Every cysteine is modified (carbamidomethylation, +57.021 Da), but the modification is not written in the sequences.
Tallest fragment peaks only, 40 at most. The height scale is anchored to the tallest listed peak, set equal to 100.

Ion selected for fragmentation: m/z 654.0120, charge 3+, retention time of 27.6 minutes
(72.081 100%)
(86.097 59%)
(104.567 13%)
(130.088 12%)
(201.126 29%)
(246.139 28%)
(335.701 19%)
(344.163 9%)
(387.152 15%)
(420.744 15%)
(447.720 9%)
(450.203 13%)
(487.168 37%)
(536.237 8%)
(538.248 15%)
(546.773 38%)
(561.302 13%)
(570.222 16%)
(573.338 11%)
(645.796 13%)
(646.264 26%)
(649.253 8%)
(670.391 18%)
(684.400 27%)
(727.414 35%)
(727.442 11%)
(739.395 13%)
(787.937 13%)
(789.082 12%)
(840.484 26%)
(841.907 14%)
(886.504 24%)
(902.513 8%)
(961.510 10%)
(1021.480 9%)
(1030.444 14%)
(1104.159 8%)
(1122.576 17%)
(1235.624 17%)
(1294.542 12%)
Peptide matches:
- MLNYIEQEVIGPDGLIR | probable, 90%
PTMs: none
Molecular formula: C87H142N22O27S
Calculated mass: 1959.0135 Da
Neutral mass: 1959.014 Da
Marked peaks:
  72.081 Imm-V
  86.097 Imm-L/I
  335.701 y6 2+
  387.152 int. EQE
  420.744 y8 2+
  573.338 y5
  670.391 y6
  727.414 y7
  840.484 y8
  1021.480 b8

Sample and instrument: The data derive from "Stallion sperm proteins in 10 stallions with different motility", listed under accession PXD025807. The sample was sourced from Equus caballus. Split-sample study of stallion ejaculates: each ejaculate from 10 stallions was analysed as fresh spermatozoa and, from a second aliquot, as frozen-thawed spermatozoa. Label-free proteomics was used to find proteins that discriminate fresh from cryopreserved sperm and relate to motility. Conditions of this sample: material: spermatozoa; method: reversed-phase UHPLC, positive ESI, Q-TOF, auto MS/MS, label-free. The digestion used trypsin. The data were collected using CID fragmentation.